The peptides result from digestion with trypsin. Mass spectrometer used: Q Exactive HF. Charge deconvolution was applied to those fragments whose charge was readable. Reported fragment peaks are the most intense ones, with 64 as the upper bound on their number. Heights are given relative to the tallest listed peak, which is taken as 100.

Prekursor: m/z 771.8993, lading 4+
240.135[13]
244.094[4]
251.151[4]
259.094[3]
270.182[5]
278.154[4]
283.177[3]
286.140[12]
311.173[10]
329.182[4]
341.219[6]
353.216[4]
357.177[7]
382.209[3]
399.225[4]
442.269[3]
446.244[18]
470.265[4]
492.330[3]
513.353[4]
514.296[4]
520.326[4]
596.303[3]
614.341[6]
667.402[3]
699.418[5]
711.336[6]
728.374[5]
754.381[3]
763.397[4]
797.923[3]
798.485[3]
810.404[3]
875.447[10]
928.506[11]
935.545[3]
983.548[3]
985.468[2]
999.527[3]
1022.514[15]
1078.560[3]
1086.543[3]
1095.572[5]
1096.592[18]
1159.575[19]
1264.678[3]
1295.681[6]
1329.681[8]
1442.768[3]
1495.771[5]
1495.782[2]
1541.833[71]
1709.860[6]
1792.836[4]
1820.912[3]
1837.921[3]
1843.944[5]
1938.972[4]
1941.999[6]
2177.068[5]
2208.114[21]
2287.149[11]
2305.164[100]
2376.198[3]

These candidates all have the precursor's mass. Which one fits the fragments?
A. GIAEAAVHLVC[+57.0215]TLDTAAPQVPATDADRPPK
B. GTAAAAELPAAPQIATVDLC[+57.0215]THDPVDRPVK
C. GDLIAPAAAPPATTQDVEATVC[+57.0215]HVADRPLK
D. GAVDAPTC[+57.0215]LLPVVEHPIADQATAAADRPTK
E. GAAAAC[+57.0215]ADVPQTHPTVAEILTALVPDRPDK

(C)
The b and y ions that match come to 3 for A, 0 for B, 17 for C, 2 for D and 1 for E.

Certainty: secure, 99%
Peak labels:
2305.164,y(21)
2208.114,y(20)
240.135,int APA
286.140,b(3)
2287.149,y(21)-H2O
311.173,int APAA
1709.860,y(15)
1295.681,y(11)
1095.572,y(9)
699.418,y(6)
1495.771,y(13)
1938.972,y(17)
513.353,y(4)
470.265,b(5)
399.225,b(4)
353.216,int IAPA
442.269,a(5)
935.545,y(8)
596.303,int PPATTQ
797.923,y(14)(2+)
798.485,y(7)
1837.921,y(16)
2376.198,y(22)
1820.912,y(16)-NH3